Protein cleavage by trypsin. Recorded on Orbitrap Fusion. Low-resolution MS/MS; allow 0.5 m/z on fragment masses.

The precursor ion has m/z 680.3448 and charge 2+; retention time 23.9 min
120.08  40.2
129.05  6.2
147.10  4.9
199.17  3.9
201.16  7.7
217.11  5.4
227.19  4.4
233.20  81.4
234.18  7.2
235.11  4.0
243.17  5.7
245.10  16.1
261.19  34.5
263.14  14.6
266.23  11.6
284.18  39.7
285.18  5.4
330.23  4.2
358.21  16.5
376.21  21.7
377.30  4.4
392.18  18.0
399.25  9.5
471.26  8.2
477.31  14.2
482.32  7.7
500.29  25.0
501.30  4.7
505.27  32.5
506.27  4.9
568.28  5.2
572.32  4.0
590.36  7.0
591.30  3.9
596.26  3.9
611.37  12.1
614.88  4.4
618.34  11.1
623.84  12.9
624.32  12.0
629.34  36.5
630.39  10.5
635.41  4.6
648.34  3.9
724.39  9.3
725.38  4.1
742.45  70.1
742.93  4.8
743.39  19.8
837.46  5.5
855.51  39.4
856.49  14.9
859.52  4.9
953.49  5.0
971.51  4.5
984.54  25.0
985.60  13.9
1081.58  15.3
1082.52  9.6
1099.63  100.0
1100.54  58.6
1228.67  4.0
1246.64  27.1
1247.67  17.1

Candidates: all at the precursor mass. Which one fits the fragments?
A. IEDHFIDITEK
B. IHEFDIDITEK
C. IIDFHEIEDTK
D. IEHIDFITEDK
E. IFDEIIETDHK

The peptide is IFDEIIETDHK (E). For the b and y ions, the match counts are 7 for A, 4 for B, 4 for C, 5 for D and 15 for E.

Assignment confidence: almost certain
Peaks accounted for:
ion	m/z
y9	1099.63
a2	233.20
y6	742.45
y9 isotope	1100.54
immonium F	120.08
y2	284.18
y7	855.51
y5	629.34
b2	261.19
b4	505.27
y10	1246.64
y4	500.29
y8	984.54
b3	376.21
y10 isotope	1247.67
b3-H2O	358.21
y9-H2O	1081.58
y7 isotope	856.49
a4	477.31
y8 isotope	985.60
y10++	623.84
y5-H2O	611.37
y2-H2O	266.23
b5	618.34
y5 isotope	630.39
y3	399.25
y6-H2O	724.39
y4-H2O	482.32
a5	590.36
y1-H2O	129.05
b2-H2O	243.17
y7-H2O	837.46
b4 isotope	506.27
y1	147.10
y4 isotope	501.30
y10-H2O++	614.88
b3 isotope	377.30
y10-H2O	1228.67